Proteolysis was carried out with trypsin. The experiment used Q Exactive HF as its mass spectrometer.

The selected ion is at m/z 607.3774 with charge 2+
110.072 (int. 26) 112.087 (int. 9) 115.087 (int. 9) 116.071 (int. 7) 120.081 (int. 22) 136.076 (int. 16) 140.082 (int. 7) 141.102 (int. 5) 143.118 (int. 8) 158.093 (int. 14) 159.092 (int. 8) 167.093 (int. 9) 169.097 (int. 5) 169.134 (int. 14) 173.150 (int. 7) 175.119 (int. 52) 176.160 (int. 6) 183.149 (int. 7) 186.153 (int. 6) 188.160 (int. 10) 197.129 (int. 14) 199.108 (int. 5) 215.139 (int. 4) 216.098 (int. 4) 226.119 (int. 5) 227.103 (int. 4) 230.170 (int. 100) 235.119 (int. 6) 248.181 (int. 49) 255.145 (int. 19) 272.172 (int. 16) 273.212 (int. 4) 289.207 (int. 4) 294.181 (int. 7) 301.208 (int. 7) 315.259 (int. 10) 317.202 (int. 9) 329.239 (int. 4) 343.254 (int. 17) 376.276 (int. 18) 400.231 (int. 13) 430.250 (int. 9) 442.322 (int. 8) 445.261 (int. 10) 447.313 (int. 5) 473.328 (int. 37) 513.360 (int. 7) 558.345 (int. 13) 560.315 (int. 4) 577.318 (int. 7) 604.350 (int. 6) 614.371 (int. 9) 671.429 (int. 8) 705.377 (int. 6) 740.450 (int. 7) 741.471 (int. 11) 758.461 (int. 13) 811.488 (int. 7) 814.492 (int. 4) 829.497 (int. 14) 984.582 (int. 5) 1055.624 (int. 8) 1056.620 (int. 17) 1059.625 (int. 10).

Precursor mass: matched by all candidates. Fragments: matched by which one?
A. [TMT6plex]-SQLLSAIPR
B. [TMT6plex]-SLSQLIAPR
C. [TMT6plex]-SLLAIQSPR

Pick A, [TMT6plex]-SQLLSAIPR.

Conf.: 0.99
Assigned peaks: intact tag = 230.170; y1 = 175.119; y2-NH3 = 255.145; y2 = 272.172; y1-NH3 = 158.093; b6 = 829.497; b5 = 758.461; b3 = 558.345; b2 = 445.261; Imm-R-NH3 = 112.087; b1 = 317.202; b4 = 671.429; b5-H2O = 740.450; b6-H2O = 811.488; a1 = 289.207